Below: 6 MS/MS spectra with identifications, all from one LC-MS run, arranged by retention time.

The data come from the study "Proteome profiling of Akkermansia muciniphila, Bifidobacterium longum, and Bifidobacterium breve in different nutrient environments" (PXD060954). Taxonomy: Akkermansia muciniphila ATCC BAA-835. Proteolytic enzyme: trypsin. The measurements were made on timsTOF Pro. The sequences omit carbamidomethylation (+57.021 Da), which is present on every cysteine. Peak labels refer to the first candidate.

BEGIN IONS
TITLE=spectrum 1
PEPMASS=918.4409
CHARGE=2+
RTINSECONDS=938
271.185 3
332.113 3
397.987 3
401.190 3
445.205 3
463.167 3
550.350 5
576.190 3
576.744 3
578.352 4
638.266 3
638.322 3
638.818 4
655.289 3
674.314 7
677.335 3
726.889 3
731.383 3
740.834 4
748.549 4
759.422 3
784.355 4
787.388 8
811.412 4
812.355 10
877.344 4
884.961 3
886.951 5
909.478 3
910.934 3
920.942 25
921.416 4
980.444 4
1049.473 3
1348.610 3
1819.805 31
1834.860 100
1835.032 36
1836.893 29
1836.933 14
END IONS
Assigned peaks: 1049.473 y9 | 1348.610 y12 +GEL | 812.355 y15²⁺ +GAM(ox) | 674.314 b7 | 787.388 b8 +L
Match: LVGAM(ox)GELATM(ox)EEDLPK
Match probability: 90%
Modifications: oxidation on M5 and oxidation on M11
Elemental formula: C77H130N18O29S2
Monoisotopic mass: 1834.8693 Da
Backbone bonds with an ion: 4 of 16
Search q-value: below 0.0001
Protein match: Corrinoid adenosyltransferase (Amuc_0913, B2UQL0)
Position in protein: 64-80
Organism: Akkermansia muciniphila
Precursor neutral mass: 1834.867 Da

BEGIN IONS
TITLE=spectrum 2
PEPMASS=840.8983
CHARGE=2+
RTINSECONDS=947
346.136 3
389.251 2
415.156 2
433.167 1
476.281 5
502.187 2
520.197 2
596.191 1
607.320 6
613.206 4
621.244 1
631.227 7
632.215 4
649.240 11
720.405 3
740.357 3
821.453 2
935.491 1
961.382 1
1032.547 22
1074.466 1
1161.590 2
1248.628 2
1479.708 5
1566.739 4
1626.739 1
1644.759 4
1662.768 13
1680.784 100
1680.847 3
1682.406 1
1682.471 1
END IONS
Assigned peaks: 389.251 y3 +TIR | 476.281 y4 +S | 607.320 y5 +M | 720.405 y6 +L | 821.453 y7 +T | 935.491 y8 +N | 1032.547 y9 +P | 1161.590 y10 +E | 1248.628 y11 +S | 1479.708 y14 +GSS | 740.357 y14²⁺ | 1566.739 y15 +S | 346.136 b4 | 433.167 b5 +S | 520.197 b6 +S | 649.240 b7 +E | 961.382 b10 +PNT | 1074.466 b11 +L | 415.156 b5-H2O | 502.187 b6-H2O | 631.227 b7-H2O | 632.215 b7-NH3 | 621.244 a7 | 1680.784 precursor
Match: NSGSSSEPNTLMSTIR
Match probability: 99%
Modifications: none
Elemental formula: C66H113N21O28S
Monoisotopic mass: 1679.7785 Da
Backbone bonds with an ion: 12 of 15
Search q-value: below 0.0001
Protein match: Secreted protein (Amuc_0355, B2UMY8)
Position in protein: 109-124
Organism: Akkermansia muciniphila
Precursor neutral mass: 1679.782 Da

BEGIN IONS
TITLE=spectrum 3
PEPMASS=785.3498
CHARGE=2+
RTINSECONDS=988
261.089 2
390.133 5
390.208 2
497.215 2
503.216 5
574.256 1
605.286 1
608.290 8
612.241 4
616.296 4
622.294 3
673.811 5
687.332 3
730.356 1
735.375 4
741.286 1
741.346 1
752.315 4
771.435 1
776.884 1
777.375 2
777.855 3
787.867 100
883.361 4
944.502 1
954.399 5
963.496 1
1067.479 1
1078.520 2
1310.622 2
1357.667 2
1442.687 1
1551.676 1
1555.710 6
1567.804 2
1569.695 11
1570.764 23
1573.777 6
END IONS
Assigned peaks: 605.286 y6 | 752.315 y7 +M(ox) | 883.361 y8 +M | 954.399 y9 +A | 1067.479 y10 +L | 261.089 b2 +ME | 390.133 b3 +E | 503.216 b4 +L | 616.296 b5 +L | 687.332 b6 +A | 1569.695 precursor
Match: MEELLAMM(ox)GDGTQK
Match probability: 85%
Other candidates: MEELLAM(ox)MGDGTQK (5%)
Modifications: oxidation on M8
Elemental formula: C63H108N16O24S3
Monoisotopic mass: 1568.6885 Da
Backbone bonds with an ion: 7 of 13
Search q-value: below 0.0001
Protein match: Translation initiation factor IF-2 (infB, B2UQQ3)
Position in protein: 468-481
Organism: Akkermansia muciniphila
Precursor neutral mass: 1568.685 Da

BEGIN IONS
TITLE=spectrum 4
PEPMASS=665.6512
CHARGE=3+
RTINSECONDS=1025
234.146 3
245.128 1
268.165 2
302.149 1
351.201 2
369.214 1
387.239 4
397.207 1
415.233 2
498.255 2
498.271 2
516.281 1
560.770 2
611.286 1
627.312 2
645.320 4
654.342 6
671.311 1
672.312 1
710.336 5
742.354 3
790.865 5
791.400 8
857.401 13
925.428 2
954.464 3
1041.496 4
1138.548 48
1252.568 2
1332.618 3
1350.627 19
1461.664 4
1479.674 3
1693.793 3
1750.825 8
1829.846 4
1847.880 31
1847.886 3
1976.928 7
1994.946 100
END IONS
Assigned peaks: 234.146 y2 +SK | 397.207 y3 +Y | 654.342 y6 +GLS | 791.400 y7 +H | 1138.548 y10 +PSY | 1350.627 y12 +PD | 1479.674 y13 +E | 790.865 y14²⁺ +T | 1693.793 y15 +L | 1750.825 y16 +G | 1847.880 y17 +P | 245.128 b2 +FP | 302.149 b3 +G | 415.233 b4 +L | 516.281 b5 +T | 645.320 b6 +E | 857.401 b8 +PD | 954.464 b9 +P | 1041.496 b10 +S | 671.311 b12²⁺ +YH | 560.770 y10-H2O²⁺ | 1332.618 y12-H2O | 1461.664 y13-H2O | 498.271 b5-H2O | 627.312 b6-H2O | 387.239 a4 | 1994.946 precursor | 268.165 int(PGL) | 369.214 int(PGLT) | 498.255 int(PGLTE)
Match: FPGLTEPDPSYHGLSYSK
Match probability: 99%
Modifications: none
Elemental formula: C92H131N21O29
Monoisotopic mass: 1993.9422 Da
Backbone bonds with an ion: 13 of 17
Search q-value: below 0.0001
Protein match: O-acetylhomoserine/O-acetylserine sulfhydrylase (Amuc_0790, B2UQ89)
Position in protein: 240-257
Organism: Akkermansia muciniphila
Precursor neutral mass: 1993.932 Da

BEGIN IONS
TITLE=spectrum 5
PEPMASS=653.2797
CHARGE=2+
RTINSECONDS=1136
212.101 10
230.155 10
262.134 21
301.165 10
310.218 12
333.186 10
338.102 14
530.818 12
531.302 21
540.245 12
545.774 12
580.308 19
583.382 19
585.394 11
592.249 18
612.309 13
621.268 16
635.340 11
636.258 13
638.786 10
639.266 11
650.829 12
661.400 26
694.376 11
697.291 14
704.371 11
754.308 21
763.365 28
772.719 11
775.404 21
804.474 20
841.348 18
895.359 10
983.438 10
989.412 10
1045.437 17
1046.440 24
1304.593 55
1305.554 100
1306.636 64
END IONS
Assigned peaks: 754.308 y5 | 841.348 y6 +S | 1045.437 y8 +GF | 697.291 b6-H2O | 1305.554 precursor
Match: M(ox)LGFSYDWDR
Match probability: 90%
Modifications: oxidation on M1
Elemental formula: C59H80N14O18S
Monoisotopic mass: 1304.5496 Da
Backbone bonds with an ion: 3 of 9
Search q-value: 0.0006
Protein match: Leucine--tRNA ligase (leuS, B2UM29)
Position in protein: 124-133
Organism: Akkermansia muciniphila
Precursor neutral mass: 1304.545 Da

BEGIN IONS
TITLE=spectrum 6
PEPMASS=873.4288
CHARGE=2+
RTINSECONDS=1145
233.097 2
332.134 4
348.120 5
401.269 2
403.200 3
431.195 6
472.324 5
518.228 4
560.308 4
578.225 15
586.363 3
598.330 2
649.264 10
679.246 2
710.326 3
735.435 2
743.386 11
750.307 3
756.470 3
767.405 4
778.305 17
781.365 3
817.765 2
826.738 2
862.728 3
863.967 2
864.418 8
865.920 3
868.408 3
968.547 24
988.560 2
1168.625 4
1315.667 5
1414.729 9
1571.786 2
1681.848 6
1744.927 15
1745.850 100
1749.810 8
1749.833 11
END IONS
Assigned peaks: 472.324 y4 | 586.363 y5 +N | 756.470 y7 +AV | 968.547 y9 +PD | 1168.625 y11 +AE | 1315.667 y12 +M(ox) | 1414.729 y13 +V | 743.386 y14²⁺ +A | 431.195 b4 | 578.225 b5 +M(ox) | 649.264 b6 +A | 778.305 b7 +E | 233.097 a2 | 403.200 a4 | 864.418 precursor-H2O²⁺ | 1745.850 precursor | 348.120 int(M(ox)AE)
Match: MEAVM(ox)AEPDAVNALIR
Match probability: 99%
Modifications: oxidation on M5
Elemental formula: C73H124N20O25S2
Monoisotopic mass: 1744.8488 Da
Backbone bonds with an ion: 9 of 15
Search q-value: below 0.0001
Protein match: GreA/GreB family elongation factor (Amuc_0531, B2UNZ9)
Position in protein: 195-210
Organism: Akkermansia muciniphila
Precursor neutral mass: 1744.843 Da